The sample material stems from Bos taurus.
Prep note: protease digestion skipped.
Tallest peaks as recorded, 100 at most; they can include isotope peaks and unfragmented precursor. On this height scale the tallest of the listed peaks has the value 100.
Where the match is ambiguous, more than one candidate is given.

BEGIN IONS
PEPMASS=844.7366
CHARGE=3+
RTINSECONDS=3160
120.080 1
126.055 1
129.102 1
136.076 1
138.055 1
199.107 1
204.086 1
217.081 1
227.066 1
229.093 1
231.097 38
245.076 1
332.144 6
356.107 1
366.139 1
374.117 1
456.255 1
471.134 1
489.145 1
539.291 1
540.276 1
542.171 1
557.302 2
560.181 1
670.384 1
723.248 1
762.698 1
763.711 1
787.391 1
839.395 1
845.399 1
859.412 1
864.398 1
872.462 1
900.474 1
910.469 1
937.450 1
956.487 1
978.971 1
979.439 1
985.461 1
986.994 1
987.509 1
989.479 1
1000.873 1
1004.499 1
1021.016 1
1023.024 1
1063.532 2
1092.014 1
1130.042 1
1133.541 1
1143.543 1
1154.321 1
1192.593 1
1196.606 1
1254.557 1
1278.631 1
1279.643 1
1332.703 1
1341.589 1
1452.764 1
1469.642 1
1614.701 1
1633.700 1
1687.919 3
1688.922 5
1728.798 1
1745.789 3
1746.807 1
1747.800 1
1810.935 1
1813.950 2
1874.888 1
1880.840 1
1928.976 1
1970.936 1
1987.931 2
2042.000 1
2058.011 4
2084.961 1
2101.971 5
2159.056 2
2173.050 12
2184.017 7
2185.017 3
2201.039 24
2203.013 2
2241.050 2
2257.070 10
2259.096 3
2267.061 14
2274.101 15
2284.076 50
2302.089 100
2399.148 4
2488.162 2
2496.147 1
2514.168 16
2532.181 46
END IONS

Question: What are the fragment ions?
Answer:
m/z 231.097: y2
m/z 332.144: y3
m/z 787.391: y7
m/z 900.474: y8
m/z 1063.532: y9
m/z 1278.631: y11
m/z 2159.056: y18
m/z 245.076: b2
m/z 374.117: b3
m/z 489.145: b4
m/z 560.181: b5
m/z 723.248: b6
m/z 979.439: b8
m/z 1254.557: b10
m/z 1341.589: b11
m/z 1469.642: b12
m/z 1745.789: b14
m/z 937.450: b15(2+)
m/z 1987.931: b16
m/z 2101.971: b17
m/z 2201.039: b18
m/z 2302.089: b19
m/z 2399.148: b20
m/z 227.066: b2-H2O
m/z 356.107: b3-H2O
m/z 471.134: b4-H2O
m/z 542.171: b5-H2O
m/z 1614.701: b13-H2O
m/z 864.398: b14-H2O(2+)
m/z 985.461: b16-H2O(2+)
m/z 2084.961: b17-NH3
m/z 2184.017: b18-NH3
m/z 1092.014: b18-H2O(2+)
m/z 2284.076: b19-H2O
m/z 217.081: a2
m/z 2173.050: a18
m/z 2274.101: a19
m/z 2532.181: parent
m/z 199.107: internal-TP
m/z 229.093: internal-NN
m/z 456.255: internal-KNNV
m/z 120.080: F immonium
m/z 136.076: Y immonium
m/z 1279.643: y11 isotope
m/z 1746.807: b14 isotope
m/z 1747.800: b14 2nd isotope
m/z 2185.017: b18-NH3 isotope

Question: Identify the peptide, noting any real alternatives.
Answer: EDEDAYKKQFSQYIKNNVTPD, 99%

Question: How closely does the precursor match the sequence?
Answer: The calculated m/z comes out at 844.7345, for an error of +2.5 ppm.

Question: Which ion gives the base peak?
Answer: m/z 2302.089 is labelled b19, which refers to the first 19 residues (EDEDAYKKQFSQYIKNNVT), charge 1+.

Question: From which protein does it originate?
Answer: Large ribosomal subunit protein uL18 (RPL5, Q58DW5), residues 214 to 234 (shared; other genes: 2).